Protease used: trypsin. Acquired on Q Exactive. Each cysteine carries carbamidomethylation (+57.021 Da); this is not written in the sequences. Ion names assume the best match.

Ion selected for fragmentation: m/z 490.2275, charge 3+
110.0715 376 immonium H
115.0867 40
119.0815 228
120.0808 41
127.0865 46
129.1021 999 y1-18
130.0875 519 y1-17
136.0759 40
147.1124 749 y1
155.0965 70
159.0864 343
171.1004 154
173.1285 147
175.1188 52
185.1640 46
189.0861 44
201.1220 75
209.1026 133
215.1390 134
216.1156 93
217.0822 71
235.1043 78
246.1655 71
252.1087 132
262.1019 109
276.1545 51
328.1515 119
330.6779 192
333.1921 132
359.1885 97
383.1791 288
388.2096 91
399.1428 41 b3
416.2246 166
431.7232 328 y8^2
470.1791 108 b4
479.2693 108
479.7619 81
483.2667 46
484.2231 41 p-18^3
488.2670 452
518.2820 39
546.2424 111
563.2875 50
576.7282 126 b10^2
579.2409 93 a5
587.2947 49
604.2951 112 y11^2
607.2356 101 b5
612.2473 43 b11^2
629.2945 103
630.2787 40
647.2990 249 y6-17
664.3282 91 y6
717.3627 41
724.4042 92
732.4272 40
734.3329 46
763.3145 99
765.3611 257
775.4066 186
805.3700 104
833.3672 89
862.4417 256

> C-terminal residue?
Lysine, written K.

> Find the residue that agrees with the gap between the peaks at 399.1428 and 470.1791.
Gap 71.0363: alanine (A), residue mass 71.0371.

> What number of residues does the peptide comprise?
Number of residues: 13.

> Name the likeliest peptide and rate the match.
TCHAHPTMSEAVK, 99%

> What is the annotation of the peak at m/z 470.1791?
m/z 470.1791 is due to b4, that is, the first 4 residues (TCHA), charge 1+.

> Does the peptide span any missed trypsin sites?
None present.